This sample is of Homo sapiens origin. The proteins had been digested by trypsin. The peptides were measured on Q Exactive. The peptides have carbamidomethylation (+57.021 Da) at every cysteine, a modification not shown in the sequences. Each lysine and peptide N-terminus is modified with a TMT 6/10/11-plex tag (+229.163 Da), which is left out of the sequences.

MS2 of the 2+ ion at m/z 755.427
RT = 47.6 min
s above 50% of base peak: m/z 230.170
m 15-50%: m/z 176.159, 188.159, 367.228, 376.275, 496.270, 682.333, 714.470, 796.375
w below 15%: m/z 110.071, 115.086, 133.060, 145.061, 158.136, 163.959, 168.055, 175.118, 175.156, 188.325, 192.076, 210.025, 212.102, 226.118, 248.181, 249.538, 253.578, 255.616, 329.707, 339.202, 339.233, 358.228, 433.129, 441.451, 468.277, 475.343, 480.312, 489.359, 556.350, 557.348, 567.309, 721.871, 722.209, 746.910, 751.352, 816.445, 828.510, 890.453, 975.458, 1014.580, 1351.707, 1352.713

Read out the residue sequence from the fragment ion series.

The neutral mass is 1508.839 Da for the 2+ precursor at m/z 755.427.

Take water plus a proton (19.018) as the start and read the y series from the C-terminus:
y1 376.275: +357.257 = K(+229.16)
y2 489.359: +113.084 = L/I
y4 714.470: +225.111 = a gap that fits P + Q (order open)
y5 828.510: +114.040 = N
y 1014.580: +186.070 = a gap that fits W, or A + D, or E + G (order open)
Remaining mass between the last y ion and MH+: 495.27 = a gap that fits E + H, after taking off the terminal +229.16 (order open)

Beginning at a proton (1.007), read the b ions from the N-terminus:
b1 367.228: +366.221 = H with the terminal +229.16
b2 496.270: +129.042 = E
b3 567.309: +71.039 = A
b4 682.333: +115.024 = possibly D
b5 796.375: +114.042 = N

Together the steps give HEA(115.024 Da)N(225.111 Da)LK, with each open stretch written as its mass. Read L as L or I.

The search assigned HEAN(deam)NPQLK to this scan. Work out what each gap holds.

N(deam) weighs 115.027, for the gap of 115.024.
PQ weighs 225.111, for the gap of 225.111.
Its calculated mass is 1508.835 Da, and the precursor gives 1508.839.

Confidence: very high
What each peak is: 230.170: whole tag, 367.228: b1, 682.333: b4, 376.275: y1, 714.470: y4, 796.375: b5, 496.270: b2, 828.510: y5, 339.233: a1, 489.359: y2, 110.071: imm. H, 567.309: b3, 1014.580: y7, 468.277: a2, 226.118: int PQ, 746.910: p-NH3++, 339.202: int PQL, 212.102: int NP